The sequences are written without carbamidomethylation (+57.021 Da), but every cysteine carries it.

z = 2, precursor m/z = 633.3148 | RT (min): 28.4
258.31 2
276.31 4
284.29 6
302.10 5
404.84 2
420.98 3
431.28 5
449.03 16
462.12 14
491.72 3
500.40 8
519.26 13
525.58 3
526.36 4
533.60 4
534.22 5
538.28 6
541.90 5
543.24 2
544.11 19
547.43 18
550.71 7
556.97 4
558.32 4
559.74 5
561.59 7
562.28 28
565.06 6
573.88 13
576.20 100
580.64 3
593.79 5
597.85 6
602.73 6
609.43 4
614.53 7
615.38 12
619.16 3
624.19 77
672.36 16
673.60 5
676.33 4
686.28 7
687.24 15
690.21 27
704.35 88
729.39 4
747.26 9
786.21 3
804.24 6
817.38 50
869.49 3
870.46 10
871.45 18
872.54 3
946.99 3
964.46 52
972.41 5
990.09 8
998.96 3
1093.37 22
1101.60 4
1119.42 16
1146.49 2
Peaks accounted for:
- 462.12: y3 +WEK
- 519.26: y4 +G
- 576.20: y5 +G
- 704.35: y6 +Q
- 817.38: y7 +I
- 964.46: y8 +F
- 1093.37: y9 +E
- 547.43: y9^2+
- 597.85: y10^2+ +T
- 302.10: b3 +ATE
- 449.03: b4 +F
- 562.28: b5 +I
- 690.21: b6 +Q
- 747.26: b7 +G
- 804.24: b8 +G
- 1119.42: b10 +WE
- 558.32: y5-H2O
- 686.28: y6-H2O
- 687.24: y6-NH3
- 544.11: b5-H2O
- 672.36: b6-H2O
- 729.39: b7-H2O
- 786.21: b8-H2O
- 972.41: b9-H2O
- 534.22: a5
- 624.19: precursor-H2O^2+
Likeliest peptide: ATEFIQGGWEK
Conf.: confident, 99%
Mods: none; Formula: C58H84N14O18; Theoretical neutral mass: 1264.6088 Da; Intensity explained: 76%; Bond coverage: 9 of 10; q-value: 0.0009; From protein: Oligopeptide ABC transporter, substrate binding protein (oppA, F9UN51); Organism: Lactiplantibacillus plantarum; Neutral mass: 1264.615 Da

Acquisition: The analysed material came from Lactiplantibacillus plantarum WCFS1. Sample details: strain: WCFS1; material: culture supernatant proteins; medium: chemically defined medium; extract: TCA precipitation, SDS-PAGE gel slices; genotype: lgt deletion mutant; fraction: gel slice 5. Digestion enzyme: trypsin. Instrument and fragmentation method: LTQ Orbitrap, CID. Fragment m/z values are accurate only to about 0.5.